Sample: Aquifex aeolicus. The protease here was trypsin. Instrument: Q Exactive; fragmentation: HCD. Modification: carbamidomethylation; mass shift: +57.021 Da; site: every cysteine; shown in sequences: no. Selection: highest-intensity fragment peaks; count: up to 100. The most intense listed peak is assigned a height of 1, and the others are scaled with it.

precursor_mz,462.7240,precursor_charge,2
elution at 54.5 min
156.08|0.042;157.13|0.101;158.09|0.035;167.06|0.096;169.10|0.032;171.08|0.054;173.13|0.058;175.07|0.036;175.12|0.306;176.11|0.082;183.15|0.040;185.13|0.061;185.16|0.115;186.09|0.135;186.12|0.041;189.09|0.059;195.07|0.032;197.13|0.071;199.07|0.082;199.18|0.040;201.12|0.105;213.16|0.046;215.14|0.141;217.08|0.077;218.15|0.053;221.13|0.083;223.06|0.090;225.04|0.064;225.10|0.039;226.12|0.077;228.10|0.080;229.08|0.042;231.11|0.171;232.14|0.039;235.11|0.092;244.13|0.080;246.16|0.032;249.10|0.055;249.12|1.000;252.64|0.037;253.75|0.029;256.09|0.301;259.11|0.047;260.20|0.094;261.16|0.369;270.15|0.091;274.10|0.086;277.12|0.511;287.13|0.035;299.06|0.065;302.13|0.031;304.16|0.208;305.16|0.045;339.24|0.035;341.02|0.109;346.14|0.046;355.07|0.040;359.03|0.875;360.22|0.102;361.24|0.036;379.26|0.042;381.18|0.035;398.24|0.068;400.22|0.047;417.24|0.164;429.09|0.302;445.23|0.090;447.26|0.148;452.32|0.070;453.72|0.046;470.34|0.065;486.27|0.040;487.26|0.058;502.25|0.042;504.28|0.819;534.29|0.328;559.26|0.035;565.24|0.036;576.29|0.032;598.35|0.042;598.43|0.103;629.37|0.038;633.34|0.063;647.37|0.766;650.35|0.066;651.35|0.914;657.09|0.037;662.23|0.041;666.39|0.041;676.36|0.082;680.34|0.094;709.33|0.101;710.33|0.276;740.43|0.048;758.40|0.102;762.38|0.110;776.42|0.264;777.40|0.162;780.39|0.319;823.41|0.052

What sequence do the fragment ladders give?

The precursor's neutral mass is 923.433 Da, given m/z 462.7240 and charge 2+.

For the y series, read from the C-terminus and start from water plus a proton (19.018):
y1 175.12: +156.10 = R
y2 304.16: +129.04 = E
y3 417.24: +113.08 = L/I
y4 504.28: +87.04 = S
y5 651.35: +147.07 = F
y6 780.39: +129.04 = E
Remaining mass between the last y ion and MH+: 144.05 = a gap (could be G + S, in either order)

Putting the steps together: {144.05}EFSLER. This is not a full sequence. Any L could be I.

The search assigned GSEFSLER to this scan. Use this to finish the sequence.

144.05: GS, 144.053 by calculation
Its calculated mass is 923.435 Da, and the precursor gives 923.433.

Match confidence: almost certain
Interpreted peaks: y1 (175.12) | y2 (304.16) | y3 (417.24) | y4 (504.28) | y4++ (252.64) | y5 (651.35) | y6 (780.39) | b3 (274.10) | y1-NH3 (158.09) | y2-NH3 (287.13) | y3-NH3 (400.22) | y4-H2O (486.27) | y4-NH3 (487.26) | y4-NH3++ (244.13) | y5-H2O (633.34) | y6-H2O (762.38) | b3-H2O (256.09) | prec-H2O++ (453.72)
Probable second peptide in the scan: FELSSVNK, 2+, precursor 462.25. Ions: y2 (261.16) | b2 (277.12) | y3 (360.22) | y4 (447.26) | y5 (534.29) | y6 (647.37) | y7 (776.42)